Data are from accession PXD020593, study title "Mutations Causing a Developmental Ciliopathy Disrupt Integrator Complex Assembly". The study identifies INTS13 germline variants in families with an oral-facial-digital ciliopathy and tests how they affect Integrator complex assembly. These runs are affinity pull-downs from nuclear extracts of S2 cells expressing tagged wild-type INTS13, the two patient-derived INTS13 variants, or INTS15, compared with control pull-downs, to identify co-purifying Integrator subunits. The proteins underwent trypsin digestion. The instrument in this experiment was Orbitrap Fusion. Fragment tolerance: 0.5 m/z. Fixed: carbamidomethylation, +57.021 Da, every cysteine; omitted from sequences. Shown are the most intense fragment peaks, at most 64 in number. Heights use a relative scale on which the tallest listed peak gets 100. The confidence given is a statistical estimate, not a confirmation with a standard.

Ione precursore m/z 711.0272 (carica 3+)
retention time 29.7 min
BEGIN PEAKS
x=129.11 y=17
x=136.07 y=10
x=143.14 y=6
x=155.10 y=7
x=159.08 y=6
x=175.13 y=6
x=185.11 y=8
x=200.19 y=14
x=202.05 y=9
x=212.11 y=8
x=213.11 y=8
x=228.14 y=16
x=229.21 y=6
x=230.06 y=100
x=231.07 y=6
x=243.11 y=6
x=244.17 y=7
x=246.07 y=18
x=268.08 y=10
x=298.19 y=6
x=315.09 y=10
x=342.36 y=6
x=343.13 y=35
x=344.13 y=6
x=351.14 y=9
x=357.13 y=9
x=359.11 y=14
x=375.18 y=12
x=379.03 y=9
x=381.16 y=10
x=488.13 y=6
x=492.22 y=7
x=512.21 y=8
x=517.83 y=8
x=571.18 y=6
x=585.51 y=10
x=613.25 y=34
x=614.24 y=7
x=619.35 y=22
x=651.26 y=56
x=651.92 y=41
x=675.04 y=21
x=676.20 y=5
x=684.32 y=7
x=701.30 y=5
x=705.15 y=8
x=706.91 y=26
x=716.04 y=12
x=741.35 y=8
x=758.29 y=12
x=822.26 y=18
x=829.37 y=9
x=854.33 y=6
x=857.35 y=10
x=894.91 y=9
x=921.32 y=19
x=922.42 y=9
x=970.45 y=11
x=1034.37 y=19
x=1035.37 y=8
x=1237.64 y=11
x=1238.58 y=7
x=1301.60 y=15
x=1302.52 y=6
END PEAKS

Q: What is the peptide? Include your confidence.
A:
- DNIMNIEPGILVM[Oxidation]YHSIR (firm)

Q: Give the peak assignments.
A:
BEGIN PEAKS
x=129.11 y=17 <unknown>
x=136.07 y=10 <immonium Y>
x=143.14 y=6 <unknown>
x=155.10 y=7 <unknown>
x=159.08 y=6 <unknown>
x=175.13 y=6 <y1>
x=185.11 y=8 <unknown>
x=200.19 y=14 <unknown>
x=202.05 y=9 <a2>
x=212.11 y=8 <unknown>
x=213.11 y=8 <unknown>
x=228.14 y=16 <unknown>
x=229.21 y=6 <unknown>
x=230.06 y=100 <b2>
x=231.07 y=6 <unknown>
x=243.11 y=6 <unknown>
x=244.17 y=7 <unknown>
x=246.07 y=18 <unknown>
x=268.08 y=10 <unknown>
x=298.19 y=6 <unknown>
x=315.09 y=10 <a3>
x=342.36 y=6 <unknown>
x=343.13 y=35 <b3>
x=344.13 y=6 <unknown>
x=351.14 y=9 <b6 2+>
x=357.13 y=9 <y3-H2O>
x=359.11 y=14 <unknown>
x=375.18 y=12 <y3>
x=379.03 y=9 <unknown>
x=381.16 y=10 <unknown>
x=488.13 y=6 <unknown>
x=492.22 y=7 <unknown>
x=512.21 y=8 <y4>
x=517.83 y=8 <y8 2+>
x=571.18 y=6 <b5-NH3>
x=585.51 y=10 <unknown>
x=613.25 y=34 <unknown>
x=614.24 y=7 <unknown>
x=619.35 y=22 <unknown>
x=651.26 y=56 <y11 2+>
x=651.92 y=41 <unknown>
x=675.04 y=21 <y5>
x=676.20 y=5 <y5 M+1>
x=684.32 y=7 <b6-NH3>
x=701.30 y=5 <b6>
x=705.15 y=8 <prec-H2O 3+>
x=706.91 y=26 <y12-H2O 2+>
x=716.04 y=12 <y12 2+>
x=741.35 y=8 <unknown>
x=758.29 y=12 <unknown>
x=822.26 y=18 <y6>
x=829.37 y=9 <y14 2+>
x=854.33 y=6 <unknown>
x=857.35 y=10 <unknown>
x=894.91 y=9 <y15 2+>
x=921.32 y=19 <y7>
x=922.42 y=9 <unknown>
x=970.45 y=11 <b17-NH3 2+ or b17-H2O 2+>
x=1034.37 y=19 <y8>
x=1035.37 y=8 <y8 M+1>
x=1237.64 y=11 <unknown>
x=1238.58 y=7 <unknown>
x=1301.60 y=15 <y11>
x=1302.52 y=6 <y11 M+1>
END PEAKS